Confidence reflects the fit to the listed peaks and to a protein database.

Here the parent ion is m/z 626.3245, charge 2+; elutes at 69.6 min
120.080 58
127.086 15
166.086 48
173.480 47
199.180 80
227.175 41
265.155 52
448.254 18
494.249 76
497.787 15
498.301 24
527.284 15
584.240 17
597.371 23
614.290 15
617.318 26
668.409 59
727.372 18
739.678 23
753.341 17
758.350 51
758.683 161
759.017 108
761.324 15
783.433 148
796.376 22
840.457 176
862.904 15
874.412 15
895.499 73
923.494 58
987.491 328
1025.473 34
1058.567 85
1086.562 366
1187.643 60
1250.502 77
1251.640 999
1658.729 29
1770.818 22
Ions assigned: 166.086: y1 +F | 265.155: y2 +V | 584.240: y5 +DGM[Oxidation] | 1025.473: y9 | 227.175: b2 +IL | 498.301: b4 +DR | 597.371: b5 +V | 668.409: b6 +A | 783.433: b7 +D | 840.457: b8 +G | 987.491: b9 +M[Oxidation] | 494.249: b9²⁺ | 1086.562: b10 +V | 923.494: b9-CH4SO | 199.180: a2 | 1058.567: a10 | 617.318: precursor-H2O²⁺ | 1251.640: precursor | 120.080: immonium F
First choice: ILDRVADGM[Oxidation]VF
Match confidence: high
Runners-up: none close
PTMs: oxidation on M9
Formula: C55H90N14O17S
Matched intensity: 76%
Bond coverage: 8 of 10
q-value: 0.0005
From protein: Poly [ADP-ribose] polymerase 1 (PARP1, P09874)
Position in protein: 279-289
Precursor neutral mass: 1250.634 Da

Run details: Sample source (organism): Homo sapiens. Sample conditions: run type: fraction series; strain: SK-N-MC expressing HLA-A*02:01; material: cells; health: Ewing sarcoma; treatment: untreated; extract: HLA class I peptides (bb7.2 immunoprecipitation); fraction: 8. Enzyme field: none; sample not digested. Tandem mass spectra were obtained on Orbitrap Fusion.